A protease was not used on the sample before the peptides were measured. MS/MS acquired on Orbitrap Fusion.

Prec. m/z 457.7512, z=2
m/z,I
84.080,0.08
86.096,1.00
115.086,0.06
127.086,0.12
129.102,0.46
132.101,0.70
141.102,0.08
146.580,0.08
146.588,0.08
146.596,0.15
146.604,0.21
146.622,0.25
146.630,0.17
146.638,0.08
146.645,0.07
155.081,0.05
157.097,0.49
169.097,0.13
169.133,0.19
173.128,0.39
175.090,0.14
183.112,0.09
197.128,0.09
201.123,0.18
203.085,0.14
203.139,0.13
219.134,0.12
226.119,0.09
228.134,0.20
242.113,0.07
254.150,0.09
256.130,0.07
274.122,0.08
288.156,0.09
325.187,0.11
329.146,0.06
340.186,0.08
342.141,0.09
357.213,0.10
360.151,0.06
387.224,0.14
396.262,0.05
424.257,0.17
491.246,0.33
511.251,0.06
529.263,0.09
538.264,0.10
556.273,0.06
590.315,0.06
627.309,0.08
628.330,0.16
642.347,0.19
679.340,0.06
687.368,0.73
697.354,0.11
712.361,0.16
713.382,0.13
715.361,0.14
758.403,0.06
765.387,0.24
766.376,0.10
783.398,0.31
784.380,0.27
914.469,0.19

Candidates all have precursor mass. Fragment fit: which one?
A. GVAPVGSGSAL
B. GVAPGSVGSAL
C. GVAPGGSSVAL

Best fit: A

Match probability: 99%
Assignments: 132.101 -> y1 +L, 203.139 -> y2 +A, 491.246 -> y6, 590.315 -> y7 +V, 687.368 -> y8 +P, 758.403 -> y9 +A, 157.097 -> b2 +GV, 228.134 -> b3 +A, 325.187 -> b4 +P, 424.257 -> b5 +V, 712.361 -> b9, 783.398 -> b10 +A, 765.387 -> b10-18, 129.102 -> a2, 396.262 -> a5, 141.102 -> int. AP-28, 169.097 -> int. AP, 169.133 -> int. PV-28, 197.128 -> int. PV, 254.150 -> int. PVG, 86.096 -> imm(L/I)